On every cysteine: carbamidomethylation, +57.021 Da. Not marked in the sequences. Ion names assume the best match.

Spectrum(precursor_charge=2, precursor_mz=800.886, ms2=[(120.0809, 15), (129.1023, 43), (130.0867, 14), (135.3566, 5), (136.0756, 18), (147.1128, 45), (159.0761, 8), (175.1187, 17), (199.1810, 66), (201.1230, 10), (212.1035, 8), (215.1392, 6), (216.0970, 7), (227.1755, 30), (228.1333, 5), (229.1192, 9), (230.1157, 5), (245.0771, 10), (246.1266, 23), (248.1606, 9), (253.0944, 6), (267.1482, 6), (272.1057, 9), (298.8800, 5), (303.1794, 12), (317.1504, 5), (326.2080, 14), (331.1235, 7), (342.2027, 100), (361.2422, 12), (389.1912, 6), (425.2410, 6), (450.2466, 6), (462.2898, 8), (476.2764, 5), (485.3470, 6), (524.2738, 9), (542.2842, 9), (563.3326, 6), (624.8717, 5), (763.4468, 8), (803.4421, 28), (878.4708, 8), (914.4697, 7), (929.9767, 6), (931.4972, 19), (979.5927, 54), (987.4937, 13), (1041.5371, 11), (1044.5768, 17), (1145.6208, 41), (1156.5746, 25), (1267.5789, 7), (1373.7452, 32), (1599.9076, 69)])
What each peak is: y(1)+ +R = 175.1187, y(3)+ +GA = 303.1794, y(4)+ +F = 450.2466, y(5)+ +L = 563.3326, y(7)+ +SI = 763.4468, y(8)+ +D = 878.4708, y(9)+ +Y = 1041.5371, y(10)+ +D = 1156.5746, b(2)+ +AS = 159.0761, b(3)+ +A = 230.1157, b(4)+ +S = 317.1504, y(11)-NH3+ = 1267.5789, b(3)-H2O+ = 212.1035, imm. F = 120.0809, imm. Y = 136.0756
Call: ASASQDYDSILFGAR
Match confidence: near certain
Modified residues: none
Elemental formula: C69H105N19O25
Calculated monoisotopic mass: 1599.7529 Da
Matched intensity: 17%
Bonds covered: 11 of 14
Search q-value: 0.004
Observed mass: 1599.757 Da
Peptide ends: one end was not made by the enzyme

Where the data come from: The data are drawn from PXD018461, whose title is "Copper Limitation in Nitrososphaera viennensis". In terms of species, the sample is from Nitrososphaera viennensis EN76. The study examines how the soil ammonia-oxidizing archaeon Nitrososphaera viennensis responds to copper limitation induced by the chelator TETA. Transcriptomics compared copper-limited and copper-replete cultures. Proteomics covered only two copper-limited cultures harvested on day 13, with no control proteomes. Experimental condition: strain: EN76; material: cells; treatment: copper limitation (TETA chelator); time: 13 days; extract: TRIzol protein extract. Digestion was done with trypsin. Note that the instrument was Q Exactive Plus. The peak lists were processed by MaxQuant, which moves fragments of known charge to their 1+ m/z.